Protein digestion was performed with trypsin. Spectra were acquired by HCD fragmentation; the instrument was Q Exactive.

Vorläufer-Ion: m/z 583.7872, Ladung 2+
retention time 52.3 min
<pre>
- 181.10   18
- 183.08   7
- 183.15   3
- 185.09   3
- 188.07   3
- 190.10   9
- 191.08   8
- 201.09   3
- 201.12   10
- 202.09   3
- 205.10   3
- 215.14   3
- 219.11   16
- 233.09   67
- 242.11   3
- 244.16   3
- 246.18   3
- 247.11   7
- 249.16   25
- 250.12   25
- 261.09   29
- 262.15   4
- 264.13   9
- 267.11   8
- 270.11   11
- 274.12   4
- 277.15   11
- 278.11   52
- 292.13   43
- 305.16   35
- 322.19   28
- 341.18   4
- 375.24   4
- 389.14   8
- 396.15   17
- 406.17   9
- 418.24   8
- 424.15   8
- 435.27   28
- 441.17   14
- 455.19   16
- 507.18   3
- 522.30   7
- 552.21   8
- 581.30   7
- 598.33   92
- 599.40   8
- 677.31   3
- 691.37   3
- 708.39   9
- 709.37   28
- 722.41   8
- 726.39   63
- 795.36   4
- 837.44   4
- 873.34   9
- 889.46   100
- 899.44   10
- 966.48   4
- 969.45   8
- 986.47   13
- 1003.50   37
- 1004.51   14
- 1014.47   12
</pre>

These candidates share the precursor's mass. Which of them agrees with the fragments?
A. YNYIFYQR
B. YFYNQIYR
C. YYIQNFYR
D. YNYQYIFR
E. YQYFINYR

D
The number of matched b and y ions is 5 for A, 1 for B, 1 for C, 7 for D and 3 for E.

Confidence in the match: near certain
Marked peaks: y6 = 889.46, y4 = 598.33, y5 = 726.39, b2 = 278.11, int(YQ) = 292.13, y7 = 1003.50, y2-NH3 = 305.16, b2-NH3 = 261.09, y2 = 322.19, y5-NH3 = 709.37, y3 = 435.27, int(YI-CO) = 249.16, a2 = 250.12, int(YQY) = 455.19, y7-NH3 = 986.47, int(YI) = 277.15, int(YQ-CO) = 264.13, int(NYQ) = 406.17, y3-NH3 = 418.24, b3-NH3 = 424.15, b4-NH3 = 552.21, y4-NH3 = 581.30